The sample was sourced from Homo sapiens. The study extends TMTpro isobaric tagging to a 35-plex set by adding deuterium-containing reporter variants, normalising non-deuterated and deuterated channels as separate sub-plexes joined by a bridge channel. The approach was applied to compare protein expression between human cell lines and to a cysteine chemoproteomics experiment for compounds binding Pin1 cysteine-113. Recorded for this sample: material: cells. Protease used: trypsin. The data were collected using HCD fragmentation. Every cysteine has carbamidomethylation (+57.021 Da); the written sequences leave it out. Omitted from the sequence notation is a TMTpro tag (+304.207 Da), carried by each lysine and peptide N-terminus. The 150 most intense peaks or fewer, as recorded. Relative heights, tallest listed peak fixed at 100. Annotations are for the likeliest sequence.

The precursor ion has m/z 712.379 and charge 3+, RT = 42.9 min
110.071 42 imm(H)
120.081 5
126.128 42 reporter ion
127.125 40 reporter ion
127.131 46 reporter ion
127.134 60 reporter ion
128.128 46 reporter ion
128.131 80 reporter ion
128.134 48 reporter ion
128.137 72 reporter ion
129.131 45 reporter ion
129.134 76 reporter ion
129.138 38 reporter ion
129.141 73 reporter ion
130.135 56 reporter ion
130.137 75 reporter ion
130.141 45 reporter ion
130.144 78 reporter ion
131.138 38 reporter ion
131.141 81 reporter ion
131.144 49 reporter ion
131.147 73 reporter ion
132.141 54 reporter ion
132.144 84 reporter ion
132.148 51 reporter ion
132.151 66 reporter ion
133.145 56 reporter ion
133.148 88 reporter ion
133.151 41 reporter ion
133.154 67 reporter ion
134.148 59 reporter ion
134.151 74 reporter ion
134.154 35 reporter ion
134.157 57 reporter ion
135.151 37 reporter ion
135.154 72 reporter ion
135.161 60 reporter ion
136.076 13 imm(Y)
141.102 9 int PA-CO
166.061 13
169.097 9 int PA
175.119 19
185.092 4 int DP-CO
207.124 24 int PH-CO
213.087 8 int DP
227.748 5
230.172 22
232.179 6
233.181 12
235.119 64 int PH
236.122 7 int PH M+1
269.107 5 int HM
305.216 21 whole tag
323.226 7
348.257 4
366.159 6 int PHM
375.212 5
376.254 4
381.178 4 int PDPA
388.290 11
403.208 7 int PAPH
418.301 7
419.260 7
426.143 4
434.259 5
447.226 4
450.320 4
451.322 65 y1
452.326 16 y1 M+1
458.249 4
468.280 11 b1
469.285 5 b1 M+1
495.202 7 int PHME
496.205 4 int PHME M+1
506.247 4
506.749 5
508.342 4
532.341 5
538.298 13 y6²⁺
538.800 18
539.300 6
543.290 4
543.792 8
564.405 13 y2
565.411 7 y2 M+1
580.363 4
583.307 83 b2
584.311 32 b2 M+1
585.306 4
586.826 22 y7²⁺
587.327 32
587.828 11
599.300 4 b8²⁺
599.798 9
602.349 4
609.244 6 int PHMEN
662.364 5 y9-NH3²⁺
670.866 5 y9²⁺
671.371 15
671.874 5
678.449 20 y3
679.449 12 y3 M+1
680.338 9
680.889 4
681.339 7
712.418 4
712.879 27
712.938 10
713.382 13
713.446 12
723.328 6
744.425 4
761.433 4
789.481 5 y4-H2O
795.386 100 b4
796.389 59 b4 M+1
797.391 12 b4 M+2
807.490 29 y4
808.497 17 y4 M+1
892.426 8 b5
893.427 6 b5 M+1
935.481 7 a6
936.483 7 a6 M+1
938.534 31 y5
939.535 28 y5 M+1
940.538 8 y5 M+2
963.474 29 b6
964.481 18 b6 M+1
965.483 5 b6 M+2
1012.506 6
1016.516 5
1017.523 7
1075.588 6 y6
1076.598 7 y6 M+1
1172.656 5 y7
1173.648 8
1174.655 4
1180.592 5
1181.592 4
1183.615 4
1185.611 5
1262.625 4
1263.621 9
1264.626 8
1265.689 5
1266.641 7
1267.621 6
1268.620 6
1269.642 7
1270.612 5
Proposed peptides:
- YDPDPAPHMENLK - strong
PTMs: only the fixed ones; Molecular formula: C83[13C]14H149N19[15N]4O28S; Theoretical neutral mass: 2134.1014 Da; Share of listed intensity explained: 86%; Cleavages seen: 11 of 12; Taxon: Homo sapiens; Stretches of unproven order: P3-D4